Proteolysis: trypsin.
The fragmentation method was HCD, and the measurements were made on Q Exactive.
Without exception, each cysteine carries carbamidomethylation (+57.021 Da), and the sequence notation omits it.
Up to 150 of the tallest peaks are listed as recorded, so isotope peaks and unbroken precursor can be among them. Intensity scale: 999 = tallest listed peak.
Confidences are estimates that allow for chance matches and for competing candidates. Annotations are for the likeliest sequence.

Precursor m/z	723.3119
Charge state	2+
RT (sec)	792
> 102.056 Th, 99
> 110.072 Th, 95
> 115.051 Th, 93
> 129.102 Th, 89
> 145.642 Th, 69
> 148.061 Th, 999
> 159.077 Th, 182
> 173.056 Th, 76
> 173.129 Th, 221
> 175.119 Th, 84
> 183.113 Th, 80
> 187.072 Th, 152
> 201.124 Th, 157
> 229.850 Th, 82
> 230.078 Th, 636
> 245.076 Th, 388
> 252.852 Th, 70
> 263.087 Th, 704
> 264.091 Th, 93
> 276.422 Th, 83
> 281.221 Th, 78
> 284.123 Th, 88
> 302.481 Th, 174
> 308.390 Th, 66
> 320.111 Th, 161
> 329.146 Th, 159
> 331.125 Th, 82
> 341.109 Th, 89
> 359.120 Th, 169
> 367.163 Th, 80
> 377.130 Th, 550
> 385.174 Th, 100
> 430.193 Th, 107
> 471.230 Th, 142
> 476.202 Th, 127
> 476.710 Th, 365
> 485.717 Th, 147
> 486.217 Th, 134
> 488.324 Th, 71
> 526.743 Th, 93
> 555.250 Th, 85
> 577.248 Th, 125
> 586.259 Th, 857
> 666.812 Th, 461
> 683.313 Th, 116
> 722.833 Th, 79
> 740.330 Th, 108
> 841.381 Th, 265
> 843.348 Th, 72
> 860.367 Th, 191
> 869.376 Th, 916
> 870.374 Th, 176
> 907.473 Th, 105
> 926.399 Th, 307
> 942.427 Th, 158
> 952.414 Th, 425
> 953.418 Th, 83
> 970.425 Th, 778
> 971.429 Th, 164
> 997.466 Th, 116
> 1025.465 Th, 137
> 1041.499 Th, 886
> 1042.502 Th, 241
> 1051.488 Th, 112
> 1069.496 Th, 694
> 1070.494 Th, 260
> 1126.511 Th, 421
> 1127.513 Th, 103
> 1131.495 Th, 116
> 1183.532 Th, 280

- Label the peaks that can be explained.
  - 148.061: y1
- 263.087: y2
- 320.111: y3
- 377.130: y4
- 476.202: y5
- 577.248: y6
- 860.367: y9
- 1131.495: y11
- 187.072: b2
- 471.230: b4
- 586.259: b5
- 683.313: b6
- 740.330: b7
- 869.376: b8
- 970.425: b9
- 485.717: b9^2+
- 1069.496: b10
- 1126.511: b11
- 1183.532: b12
- 245.076: y2-H2O
- 359.120: y4-H2O
- 952.414: b9-H2O
- 476.710: b9-H2O^2+
- 1051.488: b10-H2O
- 526.743: b10-NH3^2+
- 555.250: b11-NH3^2+
- 159.077: a2
- 841.381: a8
- 942.427: a9
- 1041.499: a10
- 115.051: int. GG
- 173.056: int. GD
- 173.129: int. TV-CO
- 183.113: int. TV-H2O
- 201.124: int. TV
- 230.078: int. GGD
- 284.123: int. PGE
- 329.146: int. VGGD
- 385.174: int. PGET
- 102.056: immonium E
- 264.091: y2 isotope
- 486.217: b9^2+ isotope
- 870.374: b8 isotope
- 953.418: b9-H2O isotope
- 971.429: b9 isotope
- 1042.502: a10 isotope
- 1070.494: b10 isotope
- 1127.513: b11 isotope

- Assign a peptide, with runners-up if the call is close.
  GEQRDPGETVGGDE
Conf.: 99%